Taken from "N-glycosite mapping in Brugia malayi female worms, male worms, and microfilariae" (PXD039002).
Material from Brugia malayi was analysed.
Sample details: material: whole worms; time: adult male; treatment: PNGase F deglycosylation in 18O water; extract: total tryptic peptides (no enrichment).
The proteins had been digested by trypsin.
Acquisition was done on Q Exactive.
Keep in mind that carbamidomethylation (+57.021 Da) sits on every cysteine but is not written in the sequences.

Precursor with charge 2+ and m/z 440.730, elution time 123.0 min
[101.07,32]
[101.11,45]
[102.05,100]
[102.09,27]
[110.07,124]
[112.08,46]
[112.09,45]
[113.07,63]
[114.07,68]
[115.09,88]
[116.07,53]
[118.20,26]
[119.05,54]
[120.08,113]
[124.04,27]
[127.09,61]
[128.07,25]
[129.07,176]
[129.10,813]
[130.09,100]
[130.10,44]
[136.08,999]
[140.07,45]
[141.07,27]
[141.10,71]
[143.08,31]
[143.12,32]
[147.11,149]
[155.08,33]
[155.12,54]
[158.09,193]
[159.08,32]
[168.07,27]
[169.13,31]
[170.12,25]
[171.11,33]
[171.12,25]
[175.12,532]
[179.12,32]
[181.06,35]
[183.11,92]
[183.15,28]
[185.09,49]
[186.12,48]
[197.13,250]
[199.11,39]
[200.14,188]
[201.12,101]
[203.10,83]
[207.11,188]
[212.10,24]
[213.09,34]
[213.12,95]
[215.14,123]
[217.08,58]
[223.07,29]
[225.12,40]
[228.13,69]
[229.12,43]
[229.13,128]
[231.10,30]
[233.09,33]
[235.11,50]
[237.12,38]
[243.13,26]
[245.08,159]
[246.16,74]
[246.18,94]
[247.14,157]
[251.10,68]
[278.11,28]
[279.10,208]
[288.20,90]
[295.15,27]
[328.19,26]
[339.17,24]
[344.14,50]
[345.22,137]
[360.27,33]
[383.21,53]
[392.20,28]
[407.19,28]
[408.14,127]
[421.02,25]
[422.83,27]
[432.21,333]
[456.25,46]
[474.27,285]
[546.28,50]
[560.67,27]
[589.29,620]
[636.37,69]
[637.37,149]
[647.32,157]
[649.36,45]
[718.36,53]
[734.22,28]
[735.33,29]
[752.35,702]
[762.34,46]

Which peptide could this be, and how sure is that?
KYDEVAR, 99%

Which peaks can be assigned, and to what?
101.11: a1, 102.05: Imm-E, 112.09: Imm-R-NH3, 136.08: Imm-Y, 158.09: y1-NH3, 175.12: y1, 229.13: y2-NH3, 246.16: y2, 295.15: y5^2, 328.19: y3-NH3, 344.14: internal-DEV, 345.22: y3, 407.19: b3, 408.14: internal-YDE, 432.21: precursor-NH3^2, 456.25: y4-H2O, 474.27: y4, 589.29: y5, 735.33: y6-NH3, 752.35: y6

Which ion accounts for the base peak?
The peak at m/z 136.08 belongs to Imm-Y, i.e. the immonium ion of tyrosine.